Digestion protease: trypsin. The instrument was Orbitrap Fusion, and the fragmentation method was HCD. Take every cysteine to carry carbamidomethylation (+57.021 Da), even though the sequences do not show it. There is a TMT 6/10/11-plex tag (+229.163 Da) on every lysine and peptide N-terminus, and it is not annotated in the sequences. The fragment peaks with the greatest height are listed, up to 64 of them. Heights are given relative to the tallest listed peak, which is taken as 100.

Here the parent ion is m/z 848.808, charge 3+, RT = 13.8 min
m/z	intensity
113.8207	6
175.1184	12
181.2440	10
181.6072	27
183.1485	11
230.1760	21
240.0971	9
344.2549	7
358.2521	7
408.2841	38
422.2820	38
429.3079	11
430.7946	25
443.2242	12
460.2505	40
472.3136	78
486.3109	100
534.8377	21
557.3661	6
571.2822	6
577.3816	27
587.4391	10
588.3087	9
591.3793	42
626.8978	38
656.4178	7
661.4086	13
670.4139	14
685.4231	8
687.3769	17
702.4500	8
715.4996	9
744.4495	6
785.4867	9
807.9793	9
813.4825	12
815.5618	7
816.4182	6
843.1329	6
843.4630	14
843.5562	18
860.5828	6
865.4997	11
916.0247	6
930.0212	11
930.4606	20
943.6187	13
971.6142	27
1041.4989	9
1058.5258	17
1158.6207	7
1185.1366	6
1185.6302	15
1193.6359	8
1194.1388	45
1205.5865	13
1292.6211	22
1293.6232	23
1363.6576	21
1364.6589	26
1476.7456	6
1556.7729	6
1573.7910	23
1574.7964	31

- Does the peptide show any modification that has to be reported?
  No, none to report.

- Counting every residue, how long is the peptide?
  It contains 18 residues.

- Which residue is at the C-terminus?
  That is arginine (R).

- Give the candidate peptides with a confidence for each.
  - KQQQPLASFQNEVQPSTR [secure]

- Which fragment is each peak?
  175.1184 (y1) | 358.2521 (b2^2) | 422.2820 (b3^2) | 443.2242 (y4-NH3) | 460.2505 (y4) | 486.3109 (b4^2) | 534.8377 (b5^2) | 571.2822 (y5-NH3) | 587.4391 (b1) | 588.3087 (y5) | 591.3793 (b6^2) | 626.8978 (b7^2) | 661.4086 (b8-H2O^2) | 670.4139 (b8^2) | 687.3769 (y6) | 715.4996 (b2) | 807.9793 (b10^2) | 815.5618 (a3) | 816.4182 (y7) | 843.1329 (parent-NH3^3) | 843.4630 (parent-NH3^3 iso1) | 843.5562 (b3) | 930.4606 (y8) | 971.6142 (b4) | 1041.4989 (y9-NH3) | 1058.5258 (y9) | 1185.6302 (b17^2) | 1205.5865 (y10) | 1292.6211 (y11) | 1293.6232 (y11 iso1) | 1363.6576 (y12) | 1364.6589 (y12 iso1) | 1476.7456 (y13) | 1556.7729 (y14-NH3) | 1573.7910 (y14) | 1574.7964 (y14 iso1)

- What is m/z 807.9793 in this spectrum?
  The peak at m/z 807.9793 comes from b10^2, that is, the first 10 residues (KQQQPLASFQ), charge 2+.

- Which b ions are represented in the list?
  b1, b2, b3, b4, b5, b6, b7, b8, b10 and b17.